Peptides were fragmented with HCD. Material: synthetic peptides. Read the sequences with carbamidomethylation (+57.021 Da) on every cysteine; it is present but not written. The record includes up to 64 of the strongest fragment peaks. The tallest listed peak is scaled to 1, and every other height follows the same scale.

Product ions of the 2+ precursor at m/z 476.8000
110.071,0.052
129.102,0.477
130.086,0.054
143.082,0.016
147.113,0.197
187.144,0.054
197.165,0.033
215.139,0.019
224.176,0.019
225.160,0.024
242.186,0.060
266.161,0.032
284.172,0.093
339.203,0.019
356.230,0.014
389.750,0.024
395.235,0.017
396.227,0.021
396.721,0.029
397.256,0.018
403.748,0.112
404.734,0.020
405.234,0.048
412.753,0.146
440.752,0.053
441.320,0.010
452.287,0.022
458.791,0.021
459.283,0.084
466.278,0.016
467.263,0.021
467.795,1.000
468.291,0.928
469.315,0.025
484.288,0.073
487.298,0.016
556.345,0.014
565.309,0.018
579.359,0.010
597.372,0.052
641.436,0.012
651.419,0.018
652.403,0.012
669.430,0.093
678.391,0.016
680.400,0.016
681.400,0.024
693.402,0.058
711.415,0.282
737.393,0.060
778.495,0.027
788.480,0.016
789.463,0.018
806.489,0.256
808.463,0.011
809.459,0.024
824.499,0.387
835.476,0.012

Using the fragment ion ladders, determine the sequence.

The precursor at m/z 476.8000, charge 2+, has a neutral mass of 951.585 Da.

y ions, from the C-terminus, starting at water plus a proton (19.018):
y1 147.113: +128.095 = K
y2 284.172: +137.059 = H
y3 397.256: +113.084 = L/I
y4 484.288: +87.032 = S
y5 597.372: +113.084 = L/I
y6 711.415: +114.043 = N
y7 824.499: +113.084 = L/I
Spacing between the final y ion and MH+: 128.09 = K

The b-ion series, read from the N-terminus, with a start of 1.007 (one proton):
b2 242.186: +241.179 = possibly K + L/I (order not shown)
b3 356.230: +114.044 = N
b4 469.315: +113.085 = L/I
b5 556.345: +87.030 = S
b6 669.430: +113.085 = L/I
b7 806.489: +137.059 = H
The whole peptide (MH+ - H2O) lies 128.09 above the last b ion, matching K

The peptide matched here is KLNLSLHK; its mass is calculated as 951.587 Da. Note that the steps do not separate L from I.

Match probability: 99%
What each peak is:
110.071,H immonium
129.102,y1-H2O
130.086,y1-NH3
147.113,y1
224.176,b2-H2O
225.160,b2-NH3
242.186,b2
266.161,y2-H2O
284.172,y2
339.203,b3-NH3
356.230,b3
395.235,b7-NH3^2+
397.256,y3
403.748,b7^2+
412.753,y7^2+
441.320,a4
452.287,b4-NH3
466.278,y4-H2O
467.263,y4-NH3
467.795,precursor-H2O^2+
468.291,precursor-NH3^2+
469.315,b4
484.288,y4
556.345,b5
579.359,y5-H2O
597.372,y5
641.436,a6
651.419,b6-H2O
652.403,b6-NH3
669.430,b6
693.402,y6-H2O
711.415,y6
778.495,a7
788.480,b7-H2O
789.463,b7-NH3
806.489,b7
824.499,y7